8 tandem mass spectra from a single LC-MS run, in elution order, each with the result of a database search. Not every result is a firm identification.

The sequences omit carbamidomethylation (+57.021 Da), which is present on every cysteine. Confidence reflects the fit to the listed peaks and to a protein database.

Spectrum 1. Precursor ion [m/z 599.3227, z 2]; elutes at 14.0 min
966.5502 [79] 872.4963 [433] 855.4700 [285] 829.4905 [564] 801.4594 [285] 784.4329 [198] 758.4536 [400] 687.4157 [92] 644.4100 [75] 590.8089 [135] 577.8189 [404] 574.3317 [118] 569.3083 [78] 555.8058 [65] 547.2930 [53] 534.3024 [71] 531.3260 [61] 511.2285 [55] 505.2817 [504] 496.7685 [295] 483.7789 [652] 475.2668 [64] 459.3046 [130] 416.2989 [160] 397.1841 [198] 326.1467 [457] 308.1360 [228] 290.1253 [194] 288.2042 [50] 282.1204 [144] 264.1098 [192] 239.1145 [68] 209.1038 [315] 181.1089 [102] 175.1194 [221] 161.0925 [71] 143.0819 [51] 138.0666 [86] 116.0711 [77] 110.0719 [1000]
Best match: STHANLDK[Carbamyl]IR, 80%
Peak assignments:
966.5502 [79](unknown) 872.4963 [433](y7) 855.4700 [285](y7-NH3) 829.4905 [564](unknown) 801.4594 [285](y6) 784.4329 [198](y6-NH3) 758.4536 [400](unknown) 687.4157 [92](y5) 644.4100 [75](unknown) 590.8089 [135](precursor-NH3++) 577.8189 [404](unknown) 574.3317 [118](y4) 569.3083 [78](unknown) 555.8058 [65](y9++) 547.2930 [53](y9-NH3++) 534.3024 [71](unknown) 531.3260 [61](unknown) 511.2285 [55](b5) 505.2817 [504](y8++) 496.7685 [295](y8-NH3++) 483.7789 [652](unknown) 475.2668 [64](unknown) 459.3046 [130](y3) 416.2989 [160](unknown) 397.1841 [198](b4) 326.1467 [457](b3) 308.1360 [228](b3-H2O) 290.1253 [194](unknown) 288.2042 [50](y2) 282.1204 [144](unknown) 264.1098 [192](unknown) 239.1145 [68](TH internal) 209.1038 [315](HA internal) 181.1089 [102](HA-CO internal) 175.1194 [221](y1) 161.0925 [71](a2) 143.0819 [51](unknown) 138.0666 [86](unknown) 116.0711 [77](unknown) 110.0719 [1000](H immonium)

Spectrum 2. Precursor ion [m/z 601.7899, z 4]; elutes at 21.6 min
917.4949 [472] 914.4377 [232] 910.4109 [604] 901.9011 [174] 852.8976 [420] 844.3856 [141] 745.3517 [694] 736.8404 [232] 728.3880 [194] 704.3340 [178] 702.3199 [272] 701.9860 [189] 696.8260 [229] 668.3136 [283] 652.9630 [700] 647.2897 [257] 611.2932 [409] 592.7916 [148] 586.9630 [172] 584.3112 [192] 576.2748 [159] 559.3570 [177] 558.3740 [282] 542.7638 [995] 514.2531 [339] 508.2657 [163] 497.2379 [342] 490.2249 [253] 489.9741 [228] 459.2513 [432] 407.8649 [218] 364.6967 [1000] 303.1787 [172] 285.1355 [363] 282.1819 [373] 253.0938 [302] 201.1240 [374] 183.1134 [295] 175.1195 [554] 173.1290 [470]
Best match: VTVFHDTNPGNHGPSDSFYRR via the M+1 peak, 99%
Chemical formula: C105H151N33O33; Theoretical neutral mass: 2402.1152 Da; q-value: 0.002; Protein: DUF3108 domain-containing protein (NITINOP_2239, A0A0S4KXK9); Protein positions: 86-106
Peak assignments:
917.4949 [472](unknown) 914.4377 [232](b8) 910.4109 [604](y16++) 901.9011 [174](y16-NH3++) 852.8976 [420](y15++) 844.3856 [141](y15-NH3++) 745.3517 [694](y13++) 736.8404 [232](y13-NH3++) 728.3880 [194](y5) 704.3340 [178](unknown) 702.3199 [272](y18+++ 13C) 701.9860 [189](y18+++) 696.8260 [229](y12++) 668.3136 [283](y11++) 652.9630 [700](y17+++) 647.2897 [257](unknown) 611.2932 [409](y10++) 592.7916 [148](unknown) 586.9630 [172](unknown) 584.3112 [192](unknown) 576.2748 [159](unknown) 559.3570 [177](unknown) 558.3740 [282](unknown) 542.7638 [995](y9++) 514.2531 [339](y8++) 508.2657 [163](unknown) 497.2379 [342](y13+++) 490.2249 [253](unknown) 489.9741 [228](unknown) 459.2513 [432](unknown) 407.8649 [218](y10+++) 364.6967 [1000](y5++) 303.1787 [172](unknown) 285.1355 [363](FH internal) 282.1819 [373](b3-H2O) 253.0938 [302](HD internal) 201.1240 [374](b2) 183.1134 [295](b2-H2O) 175.1195 [554](y1) 173.1290 [470](a2)

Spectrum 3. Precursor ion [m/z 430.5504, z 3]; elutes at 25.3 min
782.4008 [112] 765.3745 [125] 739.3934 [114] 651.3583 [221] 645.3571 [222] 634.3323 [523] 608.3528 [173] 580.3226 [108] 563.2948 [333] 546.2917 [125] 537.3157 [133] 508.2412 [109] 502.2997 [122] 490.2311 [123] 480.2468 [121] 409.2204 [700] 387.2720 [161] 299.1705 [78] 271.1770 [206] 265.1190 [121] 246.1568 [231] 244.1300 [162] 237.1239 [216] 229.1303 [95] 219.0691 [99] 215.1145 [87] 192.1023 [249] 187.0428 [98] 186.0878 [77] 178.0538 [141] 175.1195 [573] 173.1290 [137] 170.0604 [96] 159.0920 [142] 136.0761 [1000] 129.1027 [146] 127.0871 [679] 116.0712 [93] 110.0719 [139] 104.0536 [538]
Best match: YTSGVMAK[Carbamyl]YAR, 90%
Chemical formula: C56H88N16O17S; Theoretical neutral mass: 1288.6234 Da; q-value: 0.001; Protein: Dihydroxy-acid dehydratase (ilvD, A0A0S4KWP5); Protein positions: 535-545
Peak assignments:
782.4008 [112](y6) 765.3745 [125](y6-NH3) 739.3934 [114](unknown) 651.3583 [221](y5) 645.3571 [222](unknown) 634.3323 [523](y5-NH3) 608.3528 [173](unknown) 580.3226 [108](y4) 563.2948 [333](y4-NH3) 546.2917 [125](unknown) 537.3157 [133](unknown) 508.2412 [109](b5) 502.2997 [122](unknown) 490.2311 [123](b5-H2O) 480.2468 [121](a5) 409.2204 [700](y3) 387.2720 [161](unknown) 299.1705 [78](unknown) 271.1770 [206](unknown) 265.1190 [121](b2) 246.1568 [231](y2) 244.1300 [162](SGV internal) 237.1239 [216](a2) 229.1303 [95](y2-NH3) 219.0691 [99](unknown) 215.1145 [87](unknown) 192.1023 [249](unknown) 187.0428 [98](unknown) 186.0878 [77](unknown) 178.0538 [141](unknown) 175.1195 [573](y1) 173.1290 [137](unknown) 170.0604 [96](unknown) 159.0920 [142](unknown) 136.0761 [1000](Y immonium) 129.1027 [146](unknown) 127.0871 [679](unknown) 116.0712 [93](unknown) 110.0719 [139](unknown) 104.0536 [538](M immonium)

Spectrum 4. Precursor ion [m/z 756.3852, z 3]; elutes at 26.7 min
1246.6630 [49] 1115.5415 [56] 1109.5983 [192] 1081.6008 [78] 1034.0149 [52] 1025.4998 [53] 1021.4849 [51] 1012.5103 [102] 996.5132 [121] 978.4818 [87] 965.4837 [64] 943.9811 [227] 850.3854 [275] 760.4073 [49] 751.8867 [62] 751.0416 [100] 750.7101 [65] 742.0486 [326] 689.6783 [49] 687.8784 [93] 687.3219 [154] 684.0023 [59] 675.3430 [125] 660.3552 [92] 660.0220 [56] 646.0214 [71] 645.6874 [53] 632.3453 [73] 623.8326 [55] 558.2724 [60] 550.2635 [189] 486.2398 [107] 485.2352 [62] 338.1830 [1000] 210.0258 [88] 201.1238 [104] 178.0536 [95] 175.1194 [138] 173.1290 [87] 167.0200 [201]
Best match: LSPADRDQLIHK[Carbamyl]YHPDYR, 85%
Chemical formula: C100H151N31O30; Theoretical neutral mass: 2266.1243 Da; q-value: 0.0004; Protein: Succinate dehydrogenase/fumarate reductase, flavoprotein subunit or L-aspartate oxidase (sdhA or nadB, A0A0S4KN65); Protein positions: 25-42
Peak assignments:
1246.6630 [49](b11) 1115.5415 [56](unknown) 1109.5983 [192](b10) 1081.6008 [78](a10) 1034.0149 [52](y16++) 1025.4998 [53](y16-NH3++) 1021.4849 [51](y7) 1012.5103 [102](unknown) 996.5132 [121](b9) 978.4818 [87](unknown) 965.4837 [64](b16++) 943.9811 [227](unknown) 850.3854 [275](y6) 760.4073 [49](unknown) 751.8867 [62](unknown) 751.0416 [100](precursor-NH3+++ 13C) 750.7101 [65](precursor-NH3+++) 742.0486 [326](unknown) 689.6783 [49](y16+++) 687.8784 [93](unknown) 687.3219 [154](y5) 684.0023 [59](unknown) 675.3430 [125](unknown) 660.3552 [92](unknown) 660.0220 [56](unknown) 646.0214 [71](unknown) 645.6874 [53](unknown) 632.3453 [73](unknown) 623.8326 [55](b11++) 558.2724 [60](unknown) 550.2635 [189](y4) 486.2398 [107](unknown) 485.2352 [62](unknown) 338.1830 [1000](y2) 210.0258 [88](unknown) 201.1238 [104](b2) 178.0536 [95](unknown) 175.1194 [138](y1) 173.1290 [87](a2) 167.0200 [201](unknown)

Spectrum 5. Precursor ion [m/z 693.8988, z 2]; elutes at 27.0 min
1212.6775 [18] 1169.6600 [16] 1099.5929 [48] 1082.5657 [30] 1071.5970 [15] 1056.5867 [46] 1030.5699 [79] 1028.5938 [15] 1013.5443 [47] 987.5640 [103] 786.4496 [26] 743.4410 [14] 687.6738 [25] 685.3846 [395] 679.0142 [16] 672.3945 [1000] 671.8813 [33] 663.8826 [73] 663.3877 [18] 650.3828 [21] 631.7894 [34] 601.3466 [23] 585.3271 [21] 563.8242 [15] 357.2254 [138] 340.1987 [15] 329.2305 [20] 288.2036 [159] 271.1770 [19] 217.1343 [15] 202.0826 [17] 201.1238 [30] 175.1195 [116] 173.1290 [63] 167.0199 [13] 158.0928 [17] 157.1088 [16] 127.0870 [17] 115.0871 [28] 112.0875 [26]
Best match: SLRPFPTK[Carbamyl]ELR, 90%
Chemical formula: C62H103N19O17; Theoretical neutral mass: 1385.7779 Da; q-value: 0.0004; Protein: 2-oxoglutarate:ferredoxin oxidoredutase alpha subunit (forA, A0A0S4KPW9); Protein positions: 343-353
Peak assignments:
1212.6775 [18](b10) 1169.6600 [16](unknown) 1099.5929 [48](b9) 1082.5657 [30](b9-NH3) 1071.5970 [15](a9) 1056.5867 [46](unknown) 1030.5699 [79](y8) 1028.5938 [15](unknown) 1013.5443 [47](y8-NH3) 987.5640 [103](unknown) 786.4496 [26](y6) 743.4410 [14](unknown) 687.6738 [25](unknown) 685.3846 [395](precursor-NH3++) 679.0142 [16](unknown) 672.3945 [1000](unknown) 671.8813 [33](unknown) 663.8826 [73](unknown) 663.3877 [18](unknown) 650.3828 [21](y10++) 631.7894 [34](unknown) 601.3466 [23](b5) 585.3271 [21](y9-NH3++) 563.8242 [15](unknown) 357.2254 [138](b3) 340.1987 [15](b3-NH3) 329.2305 [20](a3) 288.2036 [159](y2) 271.1770 [19](y2-NH3) 217.1343 [15](unknown) 202.0826 [17](unknown) 201.1238 [30](b2) 175.1195 [116](y1) 173.1290 [63](a2) 167.0199 [13](unknown) 158.0928 [17](y1-NH3) 157.1088 [16](y1-H2O) 127.0870 [17](unknown) 115.0871 [28](unknown) 112.0875 [26](R-NH3 immonium)

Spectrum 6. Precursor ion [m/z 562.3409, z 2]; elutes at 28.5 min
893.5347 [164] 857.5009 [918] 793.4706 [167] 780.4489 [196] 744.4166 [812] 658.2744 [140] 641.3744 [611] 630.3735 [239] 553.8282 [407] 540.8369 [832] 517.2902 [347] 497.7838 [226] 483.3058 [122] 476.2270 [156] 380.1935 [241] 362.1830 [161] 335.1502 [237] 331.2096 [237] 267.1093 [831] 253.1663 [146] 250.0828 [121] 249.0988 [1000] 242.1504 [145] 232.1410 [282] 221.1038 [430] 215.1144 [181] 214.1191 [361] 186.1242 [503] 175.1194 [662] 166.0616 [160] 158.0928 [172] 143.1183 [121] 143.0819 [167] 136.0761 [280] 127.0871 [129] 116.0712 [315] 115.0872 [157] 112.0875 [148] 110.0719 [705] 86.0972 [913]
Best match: [Carbamyl]-GIIRPNVVGR, 90%
Chemical formula: C48H86N18O13; Theoretical neutral mass: 1122.6622 Da; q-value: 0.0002; Protein: Putative Surface antigen D15 (NITINOP_1575, A0A0S4KVN6); Protein positions: 371-380
Peak assignments:
893.5347 [164](y8-NH3) 857.5009 [918](unknown) 793.4706 [167](b7) 780.4489 [196](y7-NH3) 744.4166 [812](unknown) 658.2744 [140](unknown) 641.3744 [611](y6) 630.3735 [239](unknown) 553.8282 [407](precursor-NH3++) 540.8369 [832](unknown) 517.2902 [347](unknown) 497.7838 [226](unknown) 483.3058 [122](b4) 476.2270 [156](unknown) 380.1935 [241](unknown) 362.1830 [161](unknown) 335.1502 [237](unknown) 331.2096 [237](y3) 267.1093 [831](unknown) 253.1663 [146](unknown) 250.0828 [121](unknown) 249.0988 [1000](unknown) 242.1504 [145](unknown) 232.1410 [282](y2) 221.1038 [430](unknown) 215.1144 [181](y2-NH3) 214.1191 [361](b2) 186.1242 [503](a2) 175.1194 [662](y1) 166.0616 [160](unknown) 158.0928 [172](y1-NH3) 143.1183 [121](unknown) 143.0819 [167](unknown) 136.0761 [280](unknown) 127.0871 [129](unknown) 116.0712 [315](unknown) 115.0872 [157](unknown) 112.0875 [148](R-NH3 immonium) 110.0719 [705](unknown) 86.0972 [913](L/I immonium)

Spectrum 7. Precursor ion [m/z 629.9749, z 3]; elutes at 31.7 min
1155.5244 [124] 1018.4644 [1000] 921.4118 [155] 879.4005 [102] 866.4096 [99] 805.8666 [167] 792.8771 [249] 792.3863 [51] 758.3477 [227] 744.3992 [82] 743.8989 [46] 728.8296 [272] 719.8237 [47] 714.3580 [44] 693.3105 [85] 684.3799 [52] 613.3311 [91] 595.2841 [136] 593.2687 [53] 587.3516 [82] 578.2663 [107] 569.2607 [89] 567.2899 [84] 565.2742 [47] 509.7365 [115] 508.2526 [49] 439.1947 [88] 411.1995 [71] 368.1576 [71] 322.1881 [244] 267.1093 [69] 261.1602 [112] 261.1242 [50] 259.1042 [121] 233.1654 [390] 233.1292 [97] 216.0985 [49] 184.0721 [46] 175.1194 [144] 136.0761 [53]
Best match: [Carbamyl]-IFKATEHPYYSGEFR, 65%; or IFK[Carbamyl]ATEHPYYSGEFR, 20%
These differ only in where the modification sits.
Protein: Uncharacterized protein (NITINOP_0616, A0A0S4KMK7); Protein positions: 47-61
Peak assignments, taking the likeliest candidate:
1155.5244 [124](y9) 1018.4644 [1000](y8) 921.4118 [155](y7) 879.4005 [102](unknown) 866.4096 [99](y14++) 805.8666 [167](unknown) 792.8771 [249](y13++) 792.3863 [51](unknown) 758.3477 [227](y6) 744.3992 [82](unknown) 743.8989 [46](unknown) 728.8296 [272](y12++) 719.8237 [47](y12-H2O++) 714.3580 [44](unknown) 693.3105 [85](y11++) 684.3799 [52](unknown) 613.3311 [91](unknown) 595.2841 [136](y5) 593.2687 [53](unknown) 587.3516 [82](unknown) 578.2663 [107](y9++) 569.2607 [89](y9-H2O++) 567.2899 [84](unknown) 565.2742 [47](unknown) 509.7365 [115](y8++) 508.2526 [49](y4) 439.1947 [88](ATEH internal) 411.1995 [71](unknown) 368.1576 [71](TEH internal) 322.1881 [244](y2) 267.1093 [69](EH internal) 261.1602 [112](unknown) 261.1242 [50](PY internal) 259.1042 [121](unknown) 233.1654 [390](unknown) 233.1292 [97](PY-CO internal) 216.0985 [49](unknown) 184.0721 [46](unknown) 175.1194 [144](y1) 136.0761 [53](Y immonium)

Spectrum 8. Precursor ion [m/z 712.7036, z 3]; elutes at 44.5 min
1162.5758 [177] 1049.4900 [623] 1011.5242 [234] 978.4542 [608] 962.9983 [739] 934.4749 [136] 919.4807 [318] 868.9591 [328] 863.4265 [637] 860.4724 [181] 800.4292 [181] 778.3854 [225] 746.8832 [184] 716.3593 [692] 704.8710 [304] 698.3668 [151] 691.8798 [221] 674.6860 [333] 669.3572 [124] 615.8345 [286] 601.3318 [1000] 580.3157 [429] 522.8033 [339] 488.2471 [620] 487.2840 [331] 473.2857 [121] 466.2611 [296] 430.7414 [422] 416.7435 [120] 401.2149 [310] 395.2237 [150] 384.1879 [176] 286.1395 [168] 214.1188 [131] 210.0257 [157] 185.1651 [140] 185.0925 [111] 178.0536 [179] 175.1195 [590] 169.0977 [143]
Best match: [Carbamyl]-APSTHRPLALADFDLSPER, 85%
Chemical formula: C93H146N28O30; Theoretical neutral mass: 2135.0760 Da; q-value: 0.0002; Protein: Indoleamine 2,3-dioxygenase (NITINOP_1554, A0A0S4KQ16); Protein positions: 2-20
Peak assignments:
1162.5758 [177](y10) 1049.4900 [623](y9) 1011.5242 [234](y18++) 978.4542 [608](y8) 962.9983 [739](y17++) 934.4749 [136](unknown) 919.4807 [318](y16++) 868.9591 [328](y15++) 863.4265 [637](y7) 860.4724 [181](unknown) 800.4292 [181](y14++) 778.3854 [225](unknown) 746.8832 [184](unknown) 716.3593 [692](y6) 704.8710 [304](unknown) 698.3668 [151](unknown) 691.8798 [221](unknown) 674.6860 [333](y18+++) 669.3572 [124](unknown) 615.8345 [286](unknown) 601.3318 [1000](y5) 580.3157 [429](unknown) 522.8033 [339](unknown) 488.2471 [620](y4) 487.2840 [331](unknown) 473.2857 [121](unknown) 466.2611 [296](unknown) 430.7414 [422](unknown) 416.7435 [120](unknown) 401.2149 [310](y3) 395.2237 [150](unknown) 384.1879 [176](y3-NH3) 286.1395 [168](PST internal) 214.1188 [131](unknown) 210.0257 [157](unknown) 185.1651 [140](unknown) 185.0925 [111](PS internal) 178.0536 [179](unknown) 175.1195 [590](y1) 169.0977 [143](unknown)

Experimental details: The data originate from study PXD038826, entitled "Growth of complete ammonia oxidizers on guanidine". Sampled organism(s): Candidatus Nitrospira inopinata. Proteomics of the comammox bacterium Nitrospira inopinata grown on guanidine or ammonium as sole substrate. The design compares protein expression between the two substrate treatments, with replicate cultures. Digestion enzyme: trypsin. MS/MS on Q Exactive HF, fragmentation by HCD.